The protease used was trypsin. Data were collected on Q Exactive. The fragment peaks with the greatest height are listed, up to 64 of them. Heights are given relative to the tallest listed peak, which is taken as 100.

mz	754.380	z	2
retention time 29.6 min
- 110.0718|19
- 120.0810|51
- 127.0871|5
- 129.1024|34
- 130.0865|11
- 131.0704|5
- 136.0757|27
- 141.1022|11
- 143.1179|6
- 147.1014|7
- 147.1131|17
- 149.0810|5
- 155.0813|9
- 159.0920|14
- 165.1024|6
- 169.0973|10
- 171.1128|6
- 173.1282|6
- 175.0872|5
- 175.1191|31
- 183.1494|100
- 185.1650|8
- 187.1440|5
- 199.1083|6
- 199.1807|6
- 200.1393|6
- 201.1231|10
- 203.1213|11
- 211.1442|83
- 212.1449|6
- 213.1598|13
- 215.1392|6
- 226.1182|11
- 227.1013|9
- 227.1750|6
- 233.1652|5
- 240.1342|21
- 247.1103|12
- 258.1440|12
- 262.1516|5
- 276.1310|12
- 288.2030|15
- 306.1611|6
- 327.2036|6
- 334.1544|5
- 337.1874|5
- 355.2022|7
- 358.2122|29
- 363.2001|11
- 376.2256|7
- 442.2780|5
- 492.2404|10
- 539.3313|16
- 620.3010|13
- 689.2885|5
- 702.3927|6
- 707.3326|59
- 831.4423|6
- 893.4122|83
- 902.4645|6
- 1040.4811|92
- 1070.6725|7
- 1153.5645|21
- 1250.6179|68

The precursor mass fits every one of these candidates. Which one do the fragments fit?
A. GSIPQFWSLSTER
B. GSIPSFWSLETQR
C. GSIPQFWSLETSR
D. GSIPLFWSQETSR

It is D, GSIPLFWSQETSR. A count of matched b and y ions gives 6 for A, 5 for B, 8 for C and 12 for D.

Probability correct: 0.99
Ion assignments: y1+ (175.1191), y2+ (262.1516), y3+ (363.2001), y4+ (492.2404), y5+ (620.3010), y6+ (707.3326), y7+ (893.4122), y8+ (1040.4811), y9+ (1153.5645), y10+ (1250.6179), b3+ (258.1440), b4+ (355.2022), b3-H2O+ (240.1342), b4-H2O+ (337.1874), a4+ (327.2036), int(SI-CO) (173.1282), int(IP-CO) (183.1494), int(SI) (201.1231), int(IP) (211.1442), int(FW-CO) (306.1611), int(FW) (334.1544), int(PLF) (358.2122), Imm-F (120.0810), Imm-W (159.0920), int(IP) M+1 (212.1449)
Apparently also in the isolation window: MVPTKPMVVETFAEYPPLGR [z=3] - y4+ (442.2780), y5+ (539.3313), y6+ (702.3927), y7+ (831.4423)